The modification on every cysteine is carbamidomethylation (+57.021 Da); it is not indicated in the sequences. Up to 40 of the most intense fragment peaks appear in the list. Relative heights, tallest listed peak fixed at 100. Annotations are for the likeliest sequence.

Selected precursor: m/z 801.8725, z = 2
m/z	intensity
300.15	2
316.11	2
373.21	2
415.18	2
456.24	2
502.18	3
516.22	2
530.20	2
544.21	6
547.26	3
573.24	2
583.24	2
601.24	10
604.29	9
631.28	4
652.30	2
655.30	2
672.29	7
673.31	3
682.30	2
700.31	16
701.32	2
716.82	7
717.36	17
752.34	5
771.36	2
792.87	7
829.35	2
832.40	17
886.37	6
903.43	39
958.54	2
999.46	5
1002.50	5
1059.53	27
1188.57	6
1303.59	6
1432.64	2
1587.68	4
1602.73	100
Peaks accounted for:
300.15	b3
316.11	internal AED
373.21	y3
415.18	b4
547.26	y5
573.24	a6
583.24	b6-H2O
601.24	b6
604.29	y6
652.30	y13(2+)
682.30	b7-H2O
700.31	b7
716.82	y14(2+)
752.34	y15(2+)
771.36	b8
792.87	precursor-H2O(2+)
832.40	y8
886.37	b9
903.43	y9
999.46	b10
1002.50	y10
1059.53	y11
1188.57	y12
1303.59	y13
1432.64	y14
1602.73	precursor
Call: VAEDEGVADLGSSEPK 0.99
Elemental formula: C66H107N17O29
Theoretical neutral mass: 1601.7421 Da
Error: -7.2 ppm
Explained intensity: 83%
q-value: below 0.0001
Measured neutral mass: 1601.730 Da

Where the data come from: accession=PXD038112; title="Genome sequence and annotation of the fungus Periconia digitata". Taxon: Periconia digitata. The sample: strain: Y3 (CNCM I-4278); material: mycelium. Proteolysis: trypsin. Spectra were acquired on timsTOF Pro.